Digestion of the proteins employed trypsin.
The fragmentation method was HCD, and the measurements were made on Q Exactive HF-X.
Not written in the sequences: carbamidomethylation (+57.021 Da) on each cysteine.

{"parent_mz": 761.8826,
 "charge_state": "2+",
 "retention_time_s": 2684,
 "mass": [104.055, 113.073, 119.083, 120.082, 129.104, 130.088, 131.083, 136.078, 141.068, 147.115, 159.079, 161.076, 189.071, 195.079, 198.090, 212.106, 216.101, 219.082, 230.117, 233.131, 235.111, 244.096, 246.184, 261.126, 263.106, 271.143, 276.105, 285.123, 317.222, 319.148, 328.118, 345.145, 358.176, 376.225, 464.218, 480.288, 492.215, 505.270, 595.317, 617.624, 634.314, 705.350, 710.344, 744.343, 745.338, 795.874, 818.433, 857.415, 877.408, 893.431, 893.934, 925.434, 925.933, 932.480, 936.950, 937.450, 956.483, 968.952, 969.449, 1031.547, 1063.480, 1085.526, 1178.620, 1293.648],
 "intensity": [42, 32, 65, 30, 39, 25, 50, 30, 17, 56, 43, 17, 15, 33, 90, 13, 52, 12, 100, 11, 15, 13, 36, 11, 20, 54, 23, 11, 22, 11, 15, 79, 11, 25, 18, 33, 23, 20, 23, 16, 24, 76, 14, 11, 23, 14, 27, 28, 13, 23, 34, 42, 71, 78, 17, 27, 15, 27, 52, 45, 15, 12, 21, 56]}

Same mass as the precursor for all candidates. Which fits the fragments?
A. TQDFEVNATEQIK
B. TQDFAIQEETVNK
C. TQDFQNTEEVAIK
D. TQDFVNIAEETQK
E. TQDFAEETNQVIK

TQDFVNIAEETQK, labeled D. For the b and y ions, the match counts are 7 for A, 7 for B, 7 for C, 13 for D and 7 for E.

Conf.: secure
Peaks accounted for: 147.115 [y1 +K] | 376.225 [y3 +TQ] | 505.270 [y4 +E] | 634.314 [y5 +E] | 705.350 [y6 +A] | 818.433 [y7 +I] | 932.480 [y8 +N] | 1031.547 [y9 +V] | 1178.620 [y10 +F] | 1293.648 [y11 +D] | 230.117 [b2 +TQ] | 345.145 [b3 +D] | 492.215 [b4 +F] | 129.104 [y1-H2O] | 130.088 [y1-NH3] | 212.106 [b2-H2O] | 328.118 [b3-NH3] | 464.218 [a4] | 120.082 [imm(F)]
Likely also present: ASGMSPYM[Oxidation]NDKEVFDDYAVK (3+), giving 159.079 [b2] | 216.101 [b3] | 246.184 [y2] | 317.222 [y3] | 480.288 [y4] | 595.317 [y5] | 710.344 [y6] | 857.415 [y7] | 956.483 [y8] | 1085.526 [y9]